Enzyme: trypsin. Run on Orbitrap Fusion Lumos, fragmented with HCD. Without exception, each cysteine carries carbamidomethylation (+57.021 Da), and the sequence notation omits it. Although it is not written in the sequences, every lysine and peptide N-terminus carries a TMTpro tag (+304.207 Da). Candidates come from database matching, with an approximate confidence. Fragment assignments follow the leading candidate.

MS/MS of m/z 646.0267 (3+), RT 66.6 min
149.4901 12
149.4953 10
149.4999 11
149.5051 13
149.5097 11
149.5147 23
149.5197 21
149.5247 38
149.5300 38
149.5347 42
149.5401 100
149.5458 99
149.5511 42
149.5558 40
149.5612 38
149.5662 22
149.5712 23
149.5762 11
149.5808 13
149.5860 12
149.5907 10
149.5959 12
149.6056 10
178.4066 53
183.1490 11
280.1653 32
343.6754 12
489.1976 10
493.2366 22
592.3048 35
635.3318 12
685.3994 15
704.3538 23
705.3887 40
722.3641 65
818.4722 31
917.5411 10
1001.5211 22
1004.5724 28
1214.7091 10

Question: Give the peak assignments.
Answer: {"493.24": "y5", "592.30": "y6", "705.39": "y7", "818.47": "y8", "917.54": "y9", "1004.57": "y10", "1214.71": "y12", "635.33": "b3", "722.36": "b4", "704.35": "b4-H2O", "1001.52": "b7-H2O"}

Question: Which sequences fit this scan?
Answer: DNTSPISVILVSSGSR, very strong